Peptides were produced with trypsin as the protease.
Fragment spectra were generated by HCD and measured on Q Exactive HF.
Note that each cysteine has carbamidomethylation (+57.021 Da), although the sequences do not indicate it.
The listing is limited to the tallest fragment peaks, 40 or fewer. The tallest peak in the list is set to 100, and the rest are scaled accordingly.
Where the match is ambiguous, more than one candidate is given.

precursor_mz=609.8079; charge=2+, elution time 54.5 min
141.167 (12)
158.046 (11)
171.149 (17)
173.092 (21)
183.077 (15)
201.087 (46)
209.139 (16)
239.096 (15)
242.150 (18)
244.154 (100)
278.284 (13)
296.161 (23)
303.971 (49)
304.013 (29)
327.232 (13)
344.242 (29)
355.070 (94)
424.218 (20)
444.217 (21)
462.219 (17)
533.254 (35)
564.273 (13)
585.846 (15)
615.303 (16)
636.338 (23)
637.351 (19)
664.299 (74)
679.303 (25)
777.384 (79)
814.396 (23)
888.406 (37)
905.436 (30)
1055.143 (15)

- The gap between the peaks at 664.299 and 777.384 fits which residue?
  The step is 113.085; leucine or isoleucine (L/I) has residue mass 113.084 and matches it.

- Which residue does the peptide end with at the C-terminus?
  Lysine [K].

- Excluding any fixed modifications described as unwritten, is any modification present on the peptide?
  No reportable modification.

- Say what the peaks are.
  y4 (462.219), y5 (533.254), y6 (664.299), y7 (777.384), y8 (905.436), b2 (201.087), y4-H2O (444.217), y8-NH3 (888.406), b2-H2O (183.077), b3-H2O (296.161), b4-H2O (424.218), a2 (173.092), internal IQ (242.150)

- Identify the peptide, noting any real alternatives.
  EAIQLMAEADK - 0.99

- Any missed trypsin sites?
  No missed cleavages.

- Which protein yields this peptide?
  Zgc:158643 (napbb, A1L245), residues 9 to 19.

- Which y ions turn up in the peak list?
  y4, y5, y6, y7 and y8.

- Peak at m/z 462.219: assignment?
  The peak at m/z 462.219 is y4: the last 4 residues (EADK), charge 1+.